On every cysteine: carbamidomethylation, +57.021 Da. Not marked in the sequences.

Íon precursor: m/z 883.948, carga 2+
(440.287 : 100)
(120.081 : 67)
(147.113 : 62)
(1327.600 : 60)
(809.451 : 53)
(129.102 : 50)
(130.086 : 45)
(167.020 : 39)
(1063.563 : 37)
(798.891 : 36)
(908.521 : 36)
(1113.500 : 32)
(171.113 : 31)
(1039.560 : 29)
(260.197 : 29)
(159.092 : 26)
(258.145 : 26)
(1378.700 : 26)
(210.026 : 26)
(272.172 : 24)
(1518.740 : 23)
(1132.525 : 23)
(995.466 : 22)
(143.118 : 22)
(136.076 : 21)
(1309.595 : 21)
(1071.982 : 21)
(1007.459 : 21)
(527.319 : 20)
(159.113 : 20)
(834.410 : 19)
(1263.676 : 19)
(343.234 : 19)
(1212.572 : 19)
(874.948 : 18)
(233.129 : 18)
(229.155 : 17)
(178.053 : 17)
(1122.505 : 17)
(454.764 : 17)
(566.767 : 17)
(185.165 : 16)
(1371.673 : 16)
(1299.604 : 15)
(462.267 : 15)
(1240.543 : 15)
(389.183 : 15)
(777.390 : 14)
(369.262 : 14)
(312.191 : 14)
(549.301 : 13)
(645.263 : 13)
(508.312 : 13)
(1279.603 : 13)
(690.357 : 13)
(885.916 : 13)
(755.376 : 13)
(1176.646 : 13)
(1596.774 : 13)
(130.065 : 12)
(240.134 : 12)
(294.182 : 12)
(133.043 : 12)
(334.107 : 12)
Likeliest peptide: unassigned
Measured neutral mass: 1765.881 Da

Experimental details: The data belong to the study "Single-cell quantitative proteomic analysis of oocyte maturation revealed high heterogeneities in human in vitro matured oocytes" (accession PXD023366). The sample originates from Homo sapiens. Recorded for this sample: material: oocyte (single cell); time: metaphase II; treatment: in vitro maturation. Proteins were cut into peptides with trypsin. Setup: Q Exactive HF, HCD.